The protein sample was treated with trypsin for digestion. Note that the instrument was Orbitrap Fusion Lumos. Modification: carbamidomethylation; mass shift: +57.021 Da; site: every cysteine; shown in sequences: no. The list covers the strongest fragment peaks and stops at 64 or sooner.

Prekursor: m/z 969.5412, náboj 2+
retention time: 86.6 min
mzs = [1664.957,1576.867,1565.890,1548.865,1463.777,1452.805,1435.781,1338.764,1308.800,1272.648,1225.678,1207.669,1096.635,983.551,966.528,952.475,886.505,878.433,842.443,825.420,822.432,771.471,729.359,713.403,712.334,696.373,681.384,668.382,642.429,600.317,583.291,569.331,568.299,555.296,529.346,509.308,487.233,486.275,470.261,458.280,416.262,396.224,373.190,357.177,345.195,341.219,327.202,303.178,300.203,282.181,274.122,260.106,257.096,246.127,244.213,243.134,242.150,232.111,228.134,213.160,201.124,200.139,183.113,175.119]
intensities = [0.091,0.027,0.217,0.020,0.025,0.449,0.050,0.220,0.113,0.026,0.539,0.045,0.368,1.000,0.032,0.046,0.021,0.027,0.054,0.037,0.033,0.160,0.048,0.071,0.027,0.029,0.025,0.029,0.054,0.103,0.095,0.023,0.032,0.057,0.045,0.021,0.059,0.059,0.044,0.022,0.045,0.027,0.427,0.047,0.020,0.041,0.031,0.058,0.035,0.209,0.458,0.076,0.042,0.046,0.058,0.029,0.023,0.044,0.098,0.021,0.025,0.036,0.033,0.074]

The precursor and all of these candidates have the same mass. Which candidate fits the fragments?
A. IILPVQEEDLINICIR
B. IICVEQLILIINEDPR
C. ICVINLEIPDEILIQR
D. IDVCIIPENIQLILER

Candidate C, ICVINLEIPDEILIQR.

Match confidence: confident
Peak labels:
- 175.119: y(1)+
- 200.139: internal-IN-CO
- 213.160: internal-VI
- 228.134: internal-IN
- 232.111: internal-CV-CO
- 242.150: internal-IQ
- 243.134: internal-LE
- 246.127: a(2)+
- 260.106: internal-CV
- 274.122: b(2)+
- 303.178: y(2)+
- 327.202: internal-VIN
- 341.219: internal-INL
- 345.195: a(3)+
- 357.177: internal-NLE
- 373.190: b(3)+
- 416.262: y(3)+
- 458.280: a(4)+
- 470.261: internal-INLE
- 486.275: b(4)+
- 487.233: internal-CVIN
- 529.346: y(4)+
- 568.299: internal-PDEIL
- 583.291: b(5)-NH3+
- 600.317: b(5)+
- 642.429: y(5)+
- 681.384: internal-PDEILI
- 696.373: b(6)-NH3+
- 713.403: b(6)+
- 771.471: y(6)+
- 825.420: b(7)-NH3+
- 842.443: b(7)+
- 886.505: y(7)+
- 966.528: y(8)-NH3+
- 983.551: y(8)+
- 1096.635: y(9)+
- 1207.669: y(10)-H2O+
- 1225.678: y(10)+
- 1338.764: y(11)+
- 1435.781: y(12)-NH3+
- 1452.805: y(12)+
- 1548.865: y(13)-NH3+
- 1565.890: y(13)+
- 1664.957: y(14)+